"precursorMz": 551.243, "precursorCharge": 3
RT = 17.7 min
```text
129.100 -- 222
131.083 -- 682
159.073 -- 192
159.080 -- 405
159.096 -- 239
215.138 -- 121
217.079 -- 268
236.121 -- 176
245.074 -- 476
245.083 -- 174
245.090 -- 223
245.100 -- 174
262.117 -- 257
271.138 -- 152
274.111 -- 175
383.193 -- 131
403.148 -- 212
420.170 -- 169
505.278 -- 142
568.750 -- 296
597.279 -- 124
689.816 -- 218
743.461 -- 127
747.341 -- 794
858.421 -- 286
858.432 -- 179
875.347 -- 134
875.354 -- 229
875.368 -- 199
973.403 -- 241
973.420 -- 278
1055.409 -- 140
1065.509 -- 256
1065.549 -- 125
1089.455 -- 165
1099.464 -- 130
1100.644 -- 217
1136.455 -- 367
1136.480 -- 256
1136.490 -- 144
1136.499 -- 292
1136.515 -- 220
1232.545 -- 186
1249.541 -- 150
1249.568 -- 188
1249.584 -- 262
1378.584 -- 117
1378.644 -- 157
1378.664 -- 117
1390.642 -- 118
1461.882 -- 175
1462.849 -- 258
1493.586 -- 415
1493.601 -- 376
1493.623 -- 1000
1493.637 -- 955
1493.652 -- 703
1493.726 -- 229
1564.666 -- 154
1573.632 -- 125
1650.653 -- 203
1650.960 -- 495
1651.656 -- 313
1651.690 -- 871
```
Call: SADEIYDCKVEHWG, firm
Chemical formula: C72H102N18O25S
Calculated monoisotopic mass: 1650.6984 Da
Protein: HLA class II histocompatibility antigen, DQ alpha 2 chain (HLA-DQA2, P01906)
Protein positions: 182-195
Taxon: Homo sapiens
Observed mass: 1650.707 Da
Residues whose order the peaks leave open: C8-H12, W13-G14
Marked peaks: 131.083 -> a2 | 159.073 -> b2 | 262.117 -> y2 | 274.111 -> b3 | 403.148 -> b4 | 568.750 -> y9^2 | 689.816 -> y11^2 | 747.341 -> y12^2 | 858.421 -> y7 | 973.420 -> y8 | 1136.480 -> y9 | 1232.545 -> y10-NH3 | 1249.568 -> y10 | 1378.584 -> y11 | 1390.642 -> b12 | 1493.637 -> y12 | 1564.666 -> y13 | 1651.690 -> p

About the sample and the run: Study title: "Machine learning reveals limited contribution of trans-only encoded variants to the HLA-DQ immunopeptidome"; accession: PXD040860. Species of origin: Homo sapiens. Conditions of this sample: run type: fraction series; strain: IHW09093; material: HLA-homozygous B lymphoblastoid cells; medium: RPMI with 15% fetal bovine serum and sodium pyruvate; extract: HLA-DQ-bound peptides (SPVL3 antibody affinity eluate); fraction: RP-HPLC fraction 21. The peptides were measured without protease digestion. Instrument = TripleTOF 5600.